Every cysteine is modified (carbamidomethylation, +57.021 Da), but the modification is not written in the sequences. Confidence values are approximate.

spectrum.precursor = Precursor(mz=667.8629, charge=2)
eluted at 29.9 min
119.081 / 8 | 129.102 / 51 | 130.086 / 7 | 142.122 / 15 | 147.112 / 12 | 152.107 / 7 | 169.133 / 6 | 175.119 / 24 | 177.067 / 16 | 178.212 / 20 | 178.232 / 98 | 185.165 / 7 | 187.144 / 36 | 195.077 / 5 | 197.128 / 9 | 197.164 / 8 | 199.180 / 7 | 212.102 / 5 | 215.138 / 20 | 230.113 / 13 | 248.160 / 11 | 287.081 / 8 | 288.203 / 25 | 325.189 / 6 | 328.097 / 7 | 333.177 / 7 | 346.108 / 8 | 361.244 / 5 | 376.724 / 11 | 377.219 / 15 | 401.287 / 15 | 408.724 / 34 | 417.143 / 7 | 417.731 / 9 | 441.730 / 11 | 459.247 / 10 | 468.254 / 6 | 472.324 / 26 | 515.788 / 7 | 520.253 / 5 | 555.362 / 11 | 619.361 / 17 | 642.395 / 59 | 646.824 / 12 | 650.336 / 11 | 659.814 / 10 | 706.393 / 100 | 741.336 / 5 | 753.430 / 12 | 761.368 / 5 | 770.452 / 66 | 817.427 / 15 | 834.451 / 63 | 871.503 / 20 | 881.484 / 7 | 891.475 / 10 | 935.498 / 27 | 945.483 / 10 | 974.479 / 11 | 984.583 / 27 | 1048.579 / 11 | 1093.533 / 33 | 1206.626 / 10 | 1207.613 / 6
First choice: KISDLQSSDITK
Match probability: 0.90
Could also be: none
Mods: none; Theoretical neutral mass: 1333.7089 Da; Error: +1.7 ppm; Cleavages seen: 7 of 11; Specificity: one end was not made by the enzyme; Order not fixed by the main ion series: S3-D4, L5-Q6, S7-D9
Assignments:
y_1-H2O 129.102
y_1-NH3 130.086
y_1 147.112
y_2 248.160
y_3 361.244
y_4-NH3 459.247
y_6 650.336
y_7-NH3 761.368
y_8 891.475
b_9 974.479
y_10 1093.533
y_11 1206.626

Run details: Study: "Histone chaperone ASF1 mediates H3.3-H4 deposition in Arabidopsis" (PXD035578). The sample was taken from Arabidopsis thaliana. The sample: strain: Col-0; method: IP-MS, 140 min gradient, Orbitrap. The proteins were cleaved with trypsin. Ion dissociation was performed by HCD.